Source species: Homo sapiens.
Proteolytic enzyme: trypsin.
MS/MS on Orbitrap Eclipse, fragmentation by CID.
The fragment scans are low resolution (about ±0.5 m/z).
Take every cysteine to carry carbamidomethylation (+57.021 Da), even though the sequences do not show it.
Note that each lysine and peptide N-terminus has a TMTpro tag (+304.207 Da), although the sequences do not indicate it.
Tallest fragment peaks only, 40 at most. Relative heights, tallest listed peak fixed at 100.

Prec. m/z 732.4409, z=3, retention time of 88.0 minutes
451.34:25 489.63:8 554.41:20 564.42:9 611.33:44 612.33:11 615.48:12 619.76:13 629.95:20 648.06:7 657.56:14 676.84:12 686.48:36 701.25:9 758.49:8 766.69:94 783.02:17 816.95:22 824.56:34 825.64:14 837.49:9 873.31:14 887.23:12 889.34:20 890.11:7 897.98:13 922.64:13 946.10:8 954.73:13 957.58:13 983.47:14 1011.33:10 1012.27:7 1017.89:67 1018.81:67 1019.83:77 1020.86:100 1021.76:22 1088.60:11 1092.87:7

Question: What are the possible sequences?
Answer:
- LKQEMGGIVTELIR 99%

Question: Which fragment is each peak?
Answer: {"824.56": "b10-18^2+", "554.41": "b4^2+", "783.02": "b9^2+", "954.73": "b12^2+", "897.98": "b11^2+", "957.58": "y9", "676.84": "b7^2+", "1088.60": "y10", "1011.33": "b13^2+"}

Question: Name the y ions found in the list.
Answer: y9 and y10.

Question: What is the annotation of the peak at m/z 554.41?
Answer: Identity of m/z 554.41: b4^2+ - the first 4 residues (LKQE), charge 2+.

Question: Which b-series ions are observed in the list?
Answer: b4, b7, b9, b11, b12 and b13.